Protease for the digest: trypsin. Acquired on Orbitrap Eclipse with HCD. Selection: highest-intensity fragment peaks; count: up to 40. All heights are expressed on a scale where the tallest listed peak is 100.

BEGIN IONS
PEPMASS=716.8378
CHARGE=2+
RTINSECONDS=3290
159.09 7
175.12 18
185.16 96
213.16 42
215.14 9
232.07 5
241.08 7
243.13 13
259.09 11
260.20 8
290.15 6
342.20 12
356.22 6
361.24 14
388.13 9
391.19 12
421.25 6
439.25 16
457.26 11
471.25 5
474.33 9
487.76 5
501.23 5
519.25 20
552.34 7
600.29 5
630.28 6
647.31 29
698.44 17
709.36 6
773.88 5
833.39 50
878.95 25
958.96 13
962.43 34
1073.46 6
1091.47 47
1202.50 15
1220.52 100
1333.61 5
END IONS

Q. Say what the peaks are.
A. y1 175.12, y2 290.15, y3 391.19, y4 519.25, y5 647.31, y6 833.39, y7 962.43, y8 1091.47, y9 1220.52, b2 213.16, b3 342.20, b4 471.25, b5 600.29, y5-NH3 630.28, y8-H2O 1073.46, y9-H2O 1202.50, a2 185.16, int(IE-CO) 215.14, int(EE-H2O) 241.08, int(IE) 243.13, int(EE) 259.09, int(EEE) 388.13, W immonium 159.09

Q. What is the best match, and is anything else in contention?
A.
* VIEEEWQQTDR	near certain

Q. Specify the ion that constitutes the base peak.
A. m/z: 1220.52 | Ion: y9 | Description: the last 9 residues (EEEWQQTDR), charge 1+

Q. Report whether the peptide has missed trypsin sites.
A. No, none.